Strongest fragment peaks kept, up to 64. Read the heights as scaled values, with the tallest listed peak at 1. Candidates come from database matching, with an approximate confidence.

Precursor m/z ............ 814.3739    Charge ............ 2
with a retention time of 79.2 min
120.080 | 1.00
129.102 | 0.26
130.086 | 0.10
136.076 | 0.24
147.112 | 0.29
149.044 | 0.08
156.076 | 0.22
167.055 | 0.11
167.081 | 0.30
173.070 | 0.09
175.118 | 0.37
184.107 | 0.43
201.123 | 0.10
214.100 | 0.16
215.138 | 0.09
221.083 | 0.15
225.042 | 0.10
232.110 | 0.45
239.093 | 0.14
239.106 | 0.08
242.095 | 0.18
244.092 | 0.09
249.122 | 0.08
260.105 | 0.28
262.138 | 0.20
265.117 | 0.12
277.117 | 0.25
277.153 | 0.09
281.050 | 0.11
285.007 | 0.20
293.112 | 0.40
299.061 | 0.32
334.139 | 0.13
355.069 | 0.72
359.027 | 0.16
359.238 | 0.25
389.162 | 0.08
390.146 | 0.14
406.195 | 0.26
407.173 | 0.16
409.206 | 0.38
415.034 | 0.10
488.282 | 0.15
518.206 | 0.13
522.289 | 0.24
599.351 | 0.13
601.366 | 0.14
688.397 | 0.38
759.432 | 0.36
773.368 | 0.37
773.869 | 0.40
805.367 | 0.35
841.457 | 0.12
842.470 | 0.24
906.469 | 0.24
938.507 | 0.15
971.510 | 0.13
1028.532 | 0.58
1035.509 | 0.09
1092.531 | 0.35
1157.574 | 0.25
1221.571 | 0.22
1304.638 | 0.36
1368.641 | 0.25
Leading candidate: QMFEGEM[Oxidation]ASLEALR
Certainty: very strong
Modifications: oxidation on M7
Monoisotopic mass: 1626.7382 Da
Mass error: -3.0 ppm
Bond coverage: 11 of 13
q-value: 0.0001
Protein match: Fructosamine-3-kinase (Fn3k, Q9ER35)
Location: 50-63
Taxon: Mus musculus
Stretches of unproven order: Q1-M2, A12-L13
Peaks accounted for:
mz,ion
120.08,immonium F
175.12,y_1
232.11,a_2
242.10,b_2-18
260.11,b_2
334.14,int. FEG
359.24,y_3
389.16,b_3-18
390.15,b_3-17
407.17,b_3
488.28,y_4
518.21,b_4-18
601.37,y_5
688.40,y_6
759.43,y_7
805.37,precursor-18^2+
842.47,y_8-64
906.47,y_8
971.51,y_9-64
1028.53,y_10-64
1035.51,y_9
1092.53,y_10
1157.57,y_11-64
1221.57,y_11
1304.64,y_12-64
1368.64,y_12

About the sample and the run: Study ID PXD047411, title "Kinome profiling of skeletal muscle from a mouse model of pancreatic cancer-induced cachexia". This sample is of Mus musculus origin. Recorded for this sample: strain: C57BL/6J; material: quadriceps muscle; extract: multiplexed kinase inhibitor bead enrichment. Proteins were subjected to digestion with trypsin. Acquired on Q Exactive HF with HCD.